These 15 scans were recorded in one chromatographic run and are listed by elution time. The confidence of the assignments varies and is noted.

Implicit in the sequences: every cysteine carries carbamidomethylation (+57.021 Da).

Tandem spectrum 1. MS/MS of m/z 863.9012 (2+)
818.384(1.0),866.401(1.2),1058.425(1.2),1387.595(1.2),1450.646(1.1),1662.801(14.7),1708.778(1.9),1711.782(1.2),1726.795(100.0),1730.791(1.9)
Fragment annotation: 1058.425 y8; 1450.646 y12-CH4SO; 1726.795 prec
Top candidate: IVEQAKEM[Oxidation]TETM[Oxidation]ER
Confidence: weak

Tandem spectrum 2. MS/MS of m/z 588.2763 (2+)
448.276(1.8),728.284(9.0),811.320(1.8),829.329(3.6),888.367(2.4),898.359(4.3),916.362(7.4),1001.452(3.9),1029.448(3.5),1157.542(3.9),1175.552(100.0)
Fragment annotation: 448.276 y4; 728.284 b6; 811.320 b7-H2O; 829.329 b7; 888.367 a8; 898.359 b8-H2O; 916.362 b8; 1001.452 a9; 1029.448 b9; 1175.552 prec
Top candidate: [Gln->pyro-Glu]-QSREEDTSLK
Confidence: strong
Calculated monoisotopic mass: 1174.5466 Da | Cleavages seen: 4 of 9

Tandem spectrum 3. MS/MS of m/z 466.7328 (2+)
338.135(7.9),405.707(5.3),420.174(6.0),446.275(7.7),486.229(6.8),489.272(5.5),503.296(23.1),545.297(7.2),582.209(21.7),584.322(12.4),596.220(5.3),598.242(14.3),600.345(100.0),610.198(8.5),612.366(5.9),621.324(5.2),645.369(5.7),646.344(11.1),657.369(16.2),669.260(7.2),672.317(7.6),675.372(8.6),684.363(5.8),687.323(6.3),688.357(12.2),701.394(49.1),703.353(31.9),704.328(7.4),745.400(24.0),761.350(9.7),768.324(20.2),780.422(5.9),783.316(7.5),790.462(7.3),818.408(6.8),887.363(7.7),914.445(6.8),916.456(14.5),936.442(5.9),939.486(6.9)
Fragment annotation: 446.275 y4; 503.296 y5; 600.345 y6; 684.363 y7-NH3; 701.394 y7
Top candidate: ACTPGASLR
Confidence: very strong
Calculated monoisotopic mass: 931.4546 Da | Cleavages seen: 4 of 8

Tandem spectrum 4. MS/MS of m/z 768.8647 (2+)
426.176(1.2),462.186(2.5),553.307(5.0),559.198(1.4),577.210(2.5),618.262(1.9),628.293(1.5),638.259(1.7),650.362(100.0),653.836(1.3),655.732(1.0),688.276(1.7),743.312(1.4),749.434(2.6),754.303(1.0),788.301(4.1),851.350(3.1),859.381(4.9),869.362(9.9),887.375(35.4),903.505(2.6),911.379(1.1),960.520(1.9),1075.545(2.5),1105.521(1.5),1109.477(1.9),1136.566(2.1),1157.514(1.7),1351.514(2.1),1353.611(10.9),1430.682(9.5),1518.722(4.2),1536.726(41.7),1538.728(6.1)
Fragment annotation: 462.186 b5; 553.307 y5; 559.198 b6-H2O; 577.210 b6; 650.362 y6; 749.434 y7; 788.301 b9; 859.381 a10; 869.362 b10-H2O; 887.375 b10; 903.505 y9; 960.520 y10; 1075.545 y11; 1536.726 prec
Top candidate: GSSTEDGPGVPPPSPR
Confidence: strong
Calculated monoisotopic mass: 1535.7216 Da | Cleavages seen: 6 of 15

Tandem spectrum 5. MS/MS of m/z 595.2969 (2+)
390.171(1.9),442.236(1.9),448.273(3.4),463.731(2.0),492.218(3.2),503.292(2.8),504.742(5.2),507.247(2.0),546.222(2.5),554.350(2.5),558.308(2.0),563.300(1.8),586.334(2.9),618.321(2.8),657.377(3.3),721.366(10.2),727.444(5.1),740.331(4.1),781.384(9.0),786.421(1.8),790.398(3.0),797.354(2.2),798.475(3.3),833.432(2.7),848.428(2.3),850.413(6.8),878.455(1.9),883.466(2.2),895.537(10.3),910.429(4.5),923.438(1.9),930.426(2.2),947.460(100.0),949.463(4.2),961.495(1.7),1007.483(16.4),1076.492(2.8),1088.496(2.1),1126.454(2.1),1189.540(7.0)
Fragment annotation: 503.292 y4; 563.300 prec-CH4SO^2; 586.334 y5-CH4SO; 721.366 y6; 850.413 y7; 883.466 y8-CH4SO; 910.429 b8-H2O; 930.426 y8-NH3; 947.460 y8; 1076.492 y9
Top candidate: IEPEAM[Oxidation]LQSR
Confidence: very strong
Calculated monoisotopic mass: 1188.5809 Da | Cleavages seen: 5 of 9

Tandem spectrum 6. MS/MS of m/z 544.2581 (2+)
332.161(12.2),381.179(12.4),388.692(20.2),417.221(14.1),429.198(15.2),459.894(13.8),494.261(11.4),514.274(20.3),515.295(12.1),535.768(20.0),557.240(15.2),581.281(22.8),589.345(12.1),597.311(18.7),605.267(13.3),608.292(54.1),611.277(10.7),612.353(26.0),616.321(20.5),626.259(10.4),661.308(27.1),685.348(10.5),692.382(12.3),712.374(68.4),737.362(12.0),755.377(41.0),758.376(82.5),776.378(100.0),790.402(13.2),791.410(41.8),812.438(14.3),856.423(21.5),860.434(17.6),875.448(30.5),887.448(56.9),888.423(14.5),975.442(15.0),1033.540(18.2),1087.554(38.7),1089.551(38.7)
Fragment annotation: 388.692 y7^2; 608.292 y5; 661.308 y6-H2O; 712.374 y7-CH4SO; 758.376 y7-H2O; 776.378 y7
Top candidate: [Gln->pyro-Glu]-QSIPATM[Oxidation]NAR
Confidence: weak

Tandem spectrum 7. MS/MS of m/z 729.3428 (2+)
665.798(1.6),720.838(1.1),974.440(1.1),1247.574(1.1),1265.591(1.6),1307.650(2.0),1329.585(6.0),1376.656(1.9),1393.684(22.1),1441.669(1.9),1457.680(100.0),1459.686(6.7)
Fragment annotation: 720.838 prec-NH3^2; 1247.574 b9-CH4SO; 1457.680 prec
Top candidate: [Acetyl]-M[Oxidation]EFRQEEFRK
Confidence: weak

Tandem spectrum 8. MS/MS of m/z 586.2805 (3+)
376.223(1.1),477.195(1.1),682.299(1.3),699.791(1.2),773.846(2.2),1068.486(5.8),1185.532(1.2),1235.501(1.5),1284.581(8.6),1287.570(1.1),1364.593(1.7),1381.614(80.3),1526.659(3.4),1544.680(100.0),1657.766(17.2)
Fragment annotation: 376.223 b3; 477.195 int YPTD; 682.299 y12-H2O^2; 1068.486 y9; 1364.593 y12-NH3; 1381.614 y12; 1526.659 y13-H2O; 1544.680 y13; 1657.766 y14
Top candidate: VIYPTDSRGEFCGQK
Confidence: strong
Calculated monoisotopic mass: 1755.8250 Da | Cleavages seen: 4 of 14

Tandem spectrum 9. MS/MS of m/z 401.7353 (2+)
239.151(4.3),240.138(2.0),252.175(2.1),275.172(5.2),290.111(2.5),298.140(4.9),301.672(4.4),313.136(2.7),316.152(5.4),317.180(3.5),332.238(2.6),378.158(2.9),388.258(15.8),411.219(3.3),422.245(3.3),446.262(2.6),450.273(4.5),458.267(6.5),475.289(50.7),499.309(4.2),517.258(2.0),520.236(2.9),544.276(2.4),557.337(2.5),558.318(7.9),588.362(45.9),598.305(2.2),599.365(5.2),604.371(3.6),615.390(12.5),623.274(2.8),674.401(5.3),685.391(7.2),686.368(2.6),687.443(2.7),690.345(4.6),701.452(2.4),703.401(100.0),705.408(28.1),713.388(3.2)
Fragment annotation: 275.172 y2; 298.140 int DIS-H2O; 316.152 int DIS; 388.258 y3; 458.267 y4-NH3; 475.289 y4; 685.391 y6-H2O; 686.368 y6-NH3; 703.401 y6
Top candidate: VDISLQK
Confidence: very strong
Calculated monoisotopic mass: 801.4596 Da | Cleavages seen: 4 of 6

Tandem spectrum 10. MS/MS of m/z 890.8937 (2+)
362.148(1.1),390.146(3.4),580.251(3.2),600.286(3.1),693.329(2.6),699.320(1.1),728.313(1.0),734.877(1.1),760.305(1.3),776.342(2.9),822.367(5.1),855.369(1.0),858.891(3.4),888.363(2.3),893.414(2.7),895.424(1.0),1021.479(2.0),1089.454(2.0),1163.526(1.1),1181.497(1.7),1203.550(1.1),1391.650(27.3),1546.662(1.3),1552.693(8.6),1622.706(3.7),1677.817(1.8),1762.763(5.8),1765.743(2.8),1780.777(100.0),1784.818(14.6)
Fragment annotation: 362.148 a4; 390.146 b4; 580.251 y5; 600.286 b6; 693.329 y6; 760.305 b7; 776.342 y13^2; 822.367 y7; 855.369 y15^2; 858.891 prec-CH4SO^2; 888.363 b8; 893.414 y8; 1021.479 y9; 1181.497 y10; 1391.650 y12; 1622.706 y14; 1780.777 prec
Top candidate: ASACPLCQAELNM[Oxidation]GSR
Confidence: very strong
Calculated monoisotopic mass: 1779.7702 Da | Cleavages seen: 10 of 15

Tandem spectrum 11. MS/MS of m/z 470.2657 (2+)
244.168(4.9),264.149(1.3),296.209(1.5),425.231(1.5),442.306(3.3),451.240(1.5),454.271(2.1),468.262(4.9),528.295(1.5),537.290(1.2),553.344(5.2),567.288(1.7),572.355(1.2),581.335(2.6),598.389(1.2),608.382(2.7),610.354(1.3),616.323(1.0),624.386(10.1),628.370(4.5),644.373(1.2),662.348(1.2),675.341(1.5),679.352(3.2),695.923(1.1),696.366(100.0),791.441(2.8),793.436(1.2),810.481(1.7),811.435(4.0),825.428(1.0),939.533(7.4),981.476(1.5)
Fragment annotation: 244.168 y2; 454.271 y4-H2O; 468.262 b4; 553.344 a5; 581.335 b5; 628.370 y5; 679.352 b6-NH3; 696.366 b6; 793.436 b7; 810.481 y7-H2O; 939.533 prec
Top candidate: [Gln->pyro-Glu]-QSLRLDPK
Confidence: strong
Calculated monoisotopic mass: 938.5185 Da | Cleavages seen: 5 of 7

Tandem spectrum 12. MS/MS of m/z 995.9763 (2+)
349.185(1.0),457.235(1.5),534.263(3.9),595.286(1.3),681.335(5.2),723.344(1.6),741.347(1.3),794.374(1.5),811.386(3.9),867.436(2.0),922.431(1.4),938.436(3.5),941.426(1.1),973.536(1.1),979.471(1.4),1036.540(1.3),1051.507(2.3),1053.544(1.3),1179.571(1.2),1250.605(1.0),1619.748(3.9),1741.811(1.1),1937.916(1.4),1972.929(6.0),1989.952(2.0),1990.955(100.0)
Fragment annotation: 349.185 y3; 534.263 y5; 595.286 b5-H2O; 681.335 y6; 723.344 b6-H2O; 741.347 b6; 794.374 b7-H2O; 867.436 y15^2; 922.431 b8-H2O; 938.436 y8; 1051.507 y9; 1053.544 b9; 1179.571 y10; 1250.605 y11; 1990.955 prec
Top candidate: EQINQQAQLQEFGQSSR
Confidence: very strong
Calculated monoisotopic mass: 1989.9504 Da | Cleavages seen: 8 of 16

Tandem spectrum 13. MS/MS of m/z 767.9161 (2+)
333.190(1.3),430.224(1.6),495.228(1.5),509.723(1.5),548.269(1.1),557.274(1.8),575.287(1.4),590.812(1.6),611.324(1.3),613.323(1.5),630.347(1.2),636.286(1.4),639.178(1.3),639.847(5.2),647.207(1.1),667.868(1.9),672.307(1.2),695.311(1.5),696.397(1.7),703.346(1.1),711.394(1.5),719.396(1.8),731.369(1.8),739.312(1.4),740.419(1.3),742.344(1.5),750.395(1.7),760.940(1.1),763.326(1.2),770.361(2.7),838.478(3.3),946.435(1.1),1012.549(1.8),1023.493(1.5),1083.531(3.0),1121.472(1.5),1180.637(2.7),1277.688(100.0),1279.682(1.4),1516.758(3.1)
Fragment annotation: 590.812 y12^2; 630.347 y13-H2O^2; 838.478 y8; 1012.549 y10; 1180.637 y12; 1277.688 y13
Top candidate: GSLPPASSPTSPALPR
Confidence: strong
Calculated monoisotopic mass: 1533.8151 Da | Cleavages seen: 4 of 15

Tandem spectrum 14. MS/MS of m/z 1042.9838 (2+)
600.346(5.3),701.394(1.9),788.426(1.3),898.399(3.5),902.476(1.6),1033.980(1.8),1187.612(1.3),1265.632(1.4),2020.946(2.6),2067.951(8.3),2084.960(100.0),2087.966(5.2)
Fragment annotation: 600.346 y5; 701.394 y6; 788.426 y7; 902.476 y8; 1033.980 prec-H2O^2; 1187.612 y11; 2084.960 prec
Top candidate: QTESSFM[Oxidation]AGDINSTPTLNR
Confidence: strong
Calculated monoisotopic mass: 2083.9480 Da | Cleavages seen: 5 of 18

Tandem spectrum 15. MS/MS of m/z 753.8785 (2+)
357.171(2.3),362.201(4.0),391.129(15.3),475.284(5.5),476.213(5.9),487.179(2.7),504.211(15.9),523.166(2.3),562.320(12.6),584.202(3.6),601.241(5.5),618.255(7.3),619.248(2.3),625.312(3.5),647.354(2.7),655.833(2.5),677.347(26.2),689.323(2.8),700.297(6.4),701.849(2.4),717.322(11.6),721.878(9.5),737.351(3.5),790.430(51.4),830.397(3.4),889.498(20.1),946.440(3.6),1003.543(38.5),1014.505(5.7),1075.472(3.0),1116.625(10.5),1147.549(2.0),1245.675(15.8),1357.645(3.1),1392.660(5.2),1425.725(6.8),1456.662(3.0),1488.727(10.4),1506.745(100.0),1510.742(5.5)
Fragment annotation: 362.201 y3; 391.129 b3; 475.284 y4; 487.179 b4-NH3; 504.211 b4; 562.320 y5; 618.255 b5; 677.347 y6; 700.297 b6-NH3; 717.322 b6; 721.878 prec-CH4SO^2; 790.430 y7; 889.498 y8; 1003.543 y9; 1116.625 y10; 1245.675 y11; 1506.745 prec
Top candidate: NM[Oxidation]ELNVLDSLNTK
Confidence: very strong
Calculated monoisotopic mass: 1505.7396 Da | Cleavages seen: 9 of 12

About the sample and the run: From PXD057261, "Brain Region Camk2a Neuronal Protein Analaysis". Sample source (organism): Mus musculus. Brain tissue sonicated in urea/SDS lysis buffer, lipid and nucleic acid removal, pre-clearing, enrichment of azide-labelled proteins on DBCO agarose beads, digestion, desalting; nanoElute C18 25 cm, 32 min gradient, timsTOF Pro DDA-PASEF. Experimental condition: extract: BONCAT-labelled protein enrichment (DBCO beads). enzyme=trypsin. Source instrument: timsTOF Pro.